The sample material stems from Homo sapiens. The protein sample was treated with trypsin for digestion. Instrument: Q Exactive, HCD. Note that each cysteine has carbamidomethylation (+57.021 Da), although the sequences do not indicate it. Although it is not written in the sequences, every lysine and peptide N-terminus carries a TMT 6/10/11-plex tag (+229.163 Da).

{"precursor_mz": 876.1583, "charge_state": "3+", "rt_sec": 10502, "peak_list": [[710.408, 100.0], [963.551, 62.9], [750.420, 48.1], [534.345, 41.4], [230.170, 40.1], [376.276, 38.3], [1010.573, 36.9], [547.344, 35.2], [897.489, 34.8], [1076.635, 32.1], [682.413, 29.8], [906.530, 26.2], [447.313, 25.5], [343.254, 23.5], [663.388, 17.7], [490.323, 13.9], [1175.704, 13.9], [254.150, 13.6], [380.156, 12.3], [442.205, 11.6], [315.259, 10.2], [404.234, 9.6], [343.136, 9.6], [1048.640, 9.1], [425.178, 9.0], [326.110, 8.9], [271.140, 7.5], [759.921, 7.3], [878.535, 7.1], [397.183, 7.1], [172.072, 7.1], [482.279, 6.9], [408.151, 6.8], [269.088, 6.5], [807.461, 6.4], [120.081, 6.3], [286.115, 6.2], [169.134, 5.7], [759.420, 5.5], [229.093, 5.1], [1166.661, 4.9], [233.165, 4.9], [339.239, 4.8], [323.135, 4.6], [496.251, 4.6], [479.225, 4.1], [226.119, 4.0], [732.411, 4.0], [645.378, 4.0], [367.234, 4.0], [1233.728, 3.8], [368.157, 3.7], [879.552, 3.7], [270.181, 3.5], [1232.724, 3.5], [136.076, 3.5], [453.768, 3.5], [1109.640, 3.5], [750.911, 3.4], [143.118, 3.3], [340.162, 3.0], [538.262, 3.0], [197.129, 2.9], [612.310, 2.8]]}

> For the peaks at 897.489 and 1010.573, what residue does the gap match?
The gap amounts to 113.084; the matching residue is leucine or isoleucine (L/I) at residue mass 113.084.

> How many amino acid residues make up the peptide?
Length: 21 residues.

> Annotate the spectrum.
y(1) +K 376.276; y(2) +A 447.313; y(3) +S 534.345; y(4) +E 663.388; y(5) +S 750.420; y(6) +F 897.489; y(7) +L 1010.573; y(8) +V 1109.640; y(9) +G 1166.661; b(1) +I 343.254; b(2) +F 490.323; b(3) +G 547.344; b(4) +Y 710.408; b(5) +P 807.461; b(6) +V 906.530; b(7) +G 963.551; b(8) +I 1076.635; b(9) +V 1175.704; b(10) +G 1232.724; y(4)-H2O 645.378; y(5)-H2O 732.411; a(1) 315.259; a(4) 682.413; a(6) 878.535; a(8) 1048.640; int PV-CO 169.134; int GN 172.072; int PV 197.129; int NN 229.093; int PVG 254.150; int VGI 270.181; int VGN 271.140; int GNN 286.115; int GNNG 343.136; int PVGI 367.234; imm F 120.081; imm Y 136.076; cleaved tag 230.170; b(10) iso1 1233.728

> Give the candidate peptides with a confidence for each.
IFGYPVGIVGNNGVLFSESAK
Estimated probability: 0.99
Runners-up: none